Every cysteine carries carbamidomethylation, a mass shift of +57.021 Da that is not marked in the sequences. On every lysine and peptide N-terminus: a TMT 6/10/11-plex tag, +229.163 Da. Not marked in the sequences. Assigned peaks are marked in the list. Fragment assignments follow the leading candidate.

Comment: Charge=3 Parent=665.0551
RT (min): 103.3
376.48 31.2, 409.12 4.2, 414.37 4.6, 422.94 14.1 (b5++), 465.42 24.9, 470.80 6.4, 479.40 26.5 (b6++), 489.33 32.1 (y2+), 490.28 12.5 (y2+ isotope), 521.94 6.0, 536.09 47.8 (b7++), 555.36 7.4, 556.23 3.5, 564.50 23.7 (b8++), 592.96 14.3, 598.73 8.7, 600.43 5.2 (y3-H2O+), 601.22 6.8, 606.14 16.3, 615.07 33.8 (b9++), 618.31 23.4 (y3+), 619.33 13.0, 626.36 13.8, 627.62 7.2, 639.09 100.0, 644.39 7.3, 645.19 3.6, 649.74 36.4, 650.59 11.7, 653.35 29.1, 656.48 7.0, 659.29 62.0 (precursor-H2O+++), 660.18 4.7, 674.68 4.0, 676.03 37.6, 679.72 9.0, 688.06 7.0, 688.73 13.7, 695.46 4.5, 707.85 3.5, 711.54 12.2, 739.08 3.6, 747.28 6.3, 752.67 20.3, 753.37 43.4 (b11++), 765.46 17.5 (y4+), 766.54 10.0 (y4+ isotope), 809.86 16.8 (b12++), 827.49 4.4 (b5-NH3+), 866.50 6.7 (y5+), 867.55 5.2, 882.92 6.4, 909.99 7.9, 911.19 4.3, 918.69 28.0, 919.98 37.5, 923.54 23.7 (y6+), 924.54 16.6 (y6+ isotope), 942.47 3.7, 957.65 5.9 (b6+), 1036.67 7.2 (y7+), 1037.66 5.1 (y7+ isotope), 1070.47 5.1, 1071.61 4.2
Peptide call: TRENNLLGTFELK, 0.99
Modifications: only the fixed ones
Formula: C83[13C]8H151N21[15N]2O26
Calculated monoisotopic mass: 1992.1410 Da
Error: +1.3 ppm
Measured neutral mass: 1992.143 Da

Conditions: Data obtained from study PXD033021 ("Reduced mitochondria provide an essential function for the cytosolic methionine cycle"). The material is from Paratrimastix pyriformis. Recorded for this sample: material: cells; tmt channels: differential centrifugation subcellular fractions (LOPIT). Cleaved with trypsin. Fragment spectra were generated by CID and measured on Orbitrap Fusion. MS2 resolution: low (0.5 m/z tolerance).